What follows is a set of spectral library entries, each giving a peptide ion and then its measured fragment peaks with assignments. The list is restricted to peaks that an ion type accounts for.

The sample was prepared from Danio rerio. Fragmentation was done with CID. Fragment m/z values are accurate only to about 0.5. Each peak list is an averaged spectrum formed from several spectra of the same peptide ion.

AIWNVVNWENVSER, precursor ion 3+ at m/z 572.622
391.20 529 y3
392.20 97 y3 iso1
460.20 129 y7 2+
485.20 71 b4
490.20 95 y4
517.20 999 y8 2+
556.80 76 b9 2+
584.40 272 b5
585.40 103 b5 iso1
604.40 411 y5
605.40 129 y5 iso1
663.40 273 b11 2+
666.40 179 b6-NH3
667.40 73 b6-NH3 iso1
673.40 71 y11 2+
683.40 661 b6
684.40 308 b6 iso1
733.40 163 y6
766.40 225 y12 2+
797.40 85 b7
Estimated confidence: 99%

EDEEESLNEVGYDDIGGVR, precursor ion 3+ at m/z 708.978
331.20 365 y3
388.20 750 y4
587.80 535 b10 2+
616.40 437 y6
647.40 464 y12 2+
697.80 439 b12 2+
703.20 412 parent-H2O 3+
731.40 560 y7
732.40 345 y7 iso1
747.40 655 y14 2+
813.00 225 b14 2+
832.40 267 b7
869.40 690 b15 2+
894.40 450 y8
897.80 347 b16 2+
926.80 319 b17 2+
946.40 260 b8
951.60 999 y9
952.60 391 y9 iso1
976.40 837 b18 2+
1075.40 566 b9
1076.40 236 b9 iso1
1174.40 233 b10
Estimated confidence: 99%

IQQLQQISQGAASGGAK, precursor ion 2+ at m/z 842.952
353.20 241 b3-NH3
419.20 224 y5
472.40 110 y6-H2O
490.40 140 y6
561.40 260 y7
594.40 252 b5-NH3
611.40 197 b5
618.40 477 y8
619.60 178 y8 iso1
722.60 173 y15 2+ or b6-NH3
729.40 121 y9-NH3
824.60 412 a7
833.60 999 y10
834.60 331 y10 iso1
852.40 280 b7
1067.60 165 b9
1074.60 219 y12
1195.80 182 b11
1266.60 137 b12
1443.80 99 y15
Estimated confidence: 99%

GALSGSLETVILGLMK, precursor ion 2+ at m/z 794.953
391.20 338 y3
448.20 999 y4
449.20 263 y4 iso1
455.20 169 b6-H2O
561.40 562 y5
586.20 225 b7
674.40 625 y6
675.40 230 y6 iso1
697.40 231 b8-H2O
715.20 174 b8
773.40 266 y7
774.40 168 y7 iso1
786.00 669 parent-H2O 2+
874.60 344 y8
875.60 202 y8 iso1
897.40 275 b10-H2O
915.40 299 b10
916.40 179 b10 iso1
1003.60 440 y9
1004.60 240 y9 iso1
1010.60 191 b11-H2O
1028.60 270 b11
1029.40 202 b11 iso1
1123.60 302 b12-H2O
1124.60 264 b12-H2O iso1
1141.60 401 b12
1142.60 270 b12 iso1
1198.60 293 b13
1199.60 250 b13 iso1
1203.60 215 y11
1260.60 211 y12
1261.60 179 y12 iso1
1311.80 183 b14
1312.80 172 b14 iso1
1442.80 179 b15
Estimated confidence: 99%